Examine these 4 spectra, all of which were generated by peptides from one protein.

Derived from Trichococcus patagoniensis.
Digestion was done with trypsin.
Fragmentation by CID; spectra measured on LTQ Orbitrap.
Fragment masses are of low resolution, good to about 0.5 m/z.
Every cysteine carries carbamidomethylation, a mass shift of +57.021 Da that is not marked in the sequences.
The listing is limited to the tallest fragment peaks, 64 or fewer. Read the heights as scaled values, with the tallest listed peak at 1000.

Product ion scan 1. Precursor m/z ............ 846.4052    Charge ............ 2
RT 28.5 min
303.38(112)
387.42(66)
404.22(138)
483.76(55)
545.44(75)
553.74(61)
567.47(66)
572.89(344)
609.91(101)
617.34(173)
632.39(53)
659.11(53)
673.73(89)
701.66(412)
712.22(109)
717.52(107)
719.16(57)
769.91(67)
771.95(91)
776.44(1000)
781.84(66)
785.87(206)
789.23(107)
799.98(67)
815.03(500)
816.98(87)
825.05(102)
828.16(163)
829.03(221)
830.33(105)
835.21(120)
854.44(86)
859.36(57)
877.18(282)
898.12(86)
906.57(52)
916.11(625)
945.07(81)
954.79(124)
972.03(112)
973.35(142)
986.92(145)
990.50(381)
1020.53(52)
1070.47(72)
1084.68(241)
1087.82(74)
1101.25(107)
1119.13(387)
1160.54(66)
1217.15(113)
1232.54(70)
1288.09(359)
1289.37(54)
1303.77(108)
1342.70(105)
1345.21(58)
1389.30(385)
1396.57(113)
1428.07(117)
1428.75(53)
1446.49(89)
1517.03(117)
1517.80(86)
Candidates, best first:
#1 CVEALELTGDEATGAR	99%
Ions assigned: b5 (572.89) | y7 (719.16) | y8 (776.44) | b7 (815.03) | y9 (877.18) | b8-H2O (898.12) | b8 (916.11) | b9 (973.35) | y10 (990.50) | y11-H2O (1101.25) | y11 (1119.13) | b11 (1217.15) | y12 (1232.54) | b12 (1288.09) | b13 (1389.30) | b14 (1446.49)

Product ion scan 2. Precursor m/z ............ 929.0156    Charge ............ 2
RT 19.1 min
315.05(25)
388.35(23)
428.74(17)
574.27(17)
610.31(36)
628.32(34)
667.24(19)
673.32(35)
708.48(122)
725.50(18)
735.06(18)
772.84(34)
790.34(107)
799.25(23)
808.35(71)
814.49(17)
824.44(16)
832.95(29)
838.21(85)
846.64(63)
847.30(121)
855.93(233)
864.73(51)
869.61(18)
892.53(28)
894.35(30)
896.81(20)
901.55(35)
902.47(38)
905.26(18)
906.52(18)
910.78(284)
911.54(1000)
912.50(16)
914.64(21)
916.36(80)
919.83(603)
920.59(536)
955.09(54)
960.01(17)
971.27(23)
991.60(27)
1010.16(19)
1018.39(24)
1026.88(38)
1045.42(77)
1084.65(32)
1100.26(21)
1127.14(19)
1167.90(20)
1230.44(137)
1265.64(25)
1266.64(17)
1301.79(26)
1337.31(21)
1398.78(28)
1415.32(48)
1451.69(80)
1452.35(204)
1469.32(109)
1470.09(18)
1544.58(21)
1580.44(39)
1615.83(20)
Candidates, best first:
#1 QIAENAGKEGSVVADKIK	99%
Ions assigned: y3 (388.35) | y6 (673.32) | y14++ (708.48) | y15++ (772.84) | b16-H2O++ (790.34) | y16++ (808.35) | b17-NH3++ or b17-H2O++ (847.30) | b17++ or y17-H2O++ (855.93) | y17++ (864.73) | y9 (916.36) | prec-H2O++ (919.83) | y10 (1045.42) | y12 (1230.44) | b13-H2O (1265.64) | b13-H2O iso1 (1266.64) | b15-H2O (1451.69) | b15-NH3 (1452.35) | b15 (1469.32) | y15 (1544.58)

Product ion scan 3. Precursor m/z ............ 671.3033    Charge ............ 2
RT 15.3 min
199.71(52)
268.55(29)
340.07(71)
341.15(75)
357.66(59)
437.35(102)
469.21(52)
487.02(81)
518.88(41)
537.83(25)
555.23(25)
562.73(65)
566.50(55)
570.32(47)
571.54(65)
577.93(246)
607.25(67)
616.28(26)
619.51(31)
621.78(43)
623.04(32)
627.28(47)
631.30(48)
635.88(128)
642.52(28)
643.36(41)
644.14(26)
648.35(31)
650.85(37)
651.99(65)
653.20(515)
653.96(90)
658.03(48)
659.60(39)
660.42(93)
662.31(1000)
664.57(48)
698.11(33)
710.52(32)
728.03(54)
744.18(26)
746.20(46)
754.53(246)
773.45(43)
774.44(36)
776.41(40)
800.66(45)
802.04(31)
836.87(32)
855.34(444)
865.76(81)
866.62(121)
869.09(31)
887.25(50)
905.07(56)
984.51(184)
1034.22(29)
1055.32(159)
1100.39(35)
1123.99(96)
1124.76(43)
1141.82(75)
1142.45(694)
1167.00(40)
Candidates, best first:
#1 AQSAETTSEFDR	99%
Ions assigned: b4-H2O (340.07) | b4-NH3 (341.15) | y3 (437.35) | b5-H2O (469.21) | b5 (487.02) | b6-H2O (570.32) | y11++ (635.88) | y5 (653.20) | prec-H2O++ (662.31) | y6 (754.53) | b8 (776.41) | y7 (855.34) | b9-H2O (887.25) | y8 (984.51) | y9 (1055.32) | y10 (1142.45)

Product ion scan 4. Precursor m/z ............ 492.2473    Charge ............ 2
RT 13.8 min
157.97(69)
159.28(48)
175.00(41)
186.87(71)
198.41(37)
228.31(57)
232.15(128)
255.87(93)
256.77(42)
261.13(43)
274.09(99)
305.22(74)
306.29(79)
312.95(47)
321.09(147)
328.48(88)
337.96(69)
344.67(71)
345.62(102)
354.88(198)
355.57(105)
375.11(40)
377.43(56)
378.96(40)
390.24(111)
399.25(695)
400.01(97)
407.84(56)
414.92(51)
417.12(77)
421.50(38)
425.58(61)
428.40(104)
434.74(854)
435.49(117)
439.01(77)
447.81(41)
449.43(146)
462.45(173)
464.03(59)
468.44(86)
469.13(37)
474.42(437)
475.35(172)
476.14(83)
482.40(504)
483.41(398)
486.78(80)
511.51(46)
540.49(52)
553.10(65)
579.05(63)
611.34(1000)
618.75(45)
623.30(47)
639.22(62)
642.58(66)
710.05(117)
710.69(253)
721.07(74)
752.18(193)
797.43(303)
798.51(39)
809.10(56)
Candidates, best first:
#1 DASVEHLGR	90%
Ions assigned: y1 (175.00) | y2 (232.15) | b3 (274.09) | y7++ (399.25) | y8++ (434.74) | y4 (482.40) | y5 (611.34) | b6 (639.22) | b7 (752.18) | y7 (797.43) | y7 iso1 (798.51)

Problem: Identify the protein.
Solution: Chaperonin GroEL (groEL, A0A2T5I8C0).

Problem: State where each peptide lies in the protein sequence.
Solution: DASVEHLGR (309-317), AQSAETTSEFDR (349-360), CVEALELTGDEATGAR (423-438), QIAENAGKEGSVVADKIK (450-467).

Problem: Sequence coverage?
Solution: 55 of its 537 residues (10%).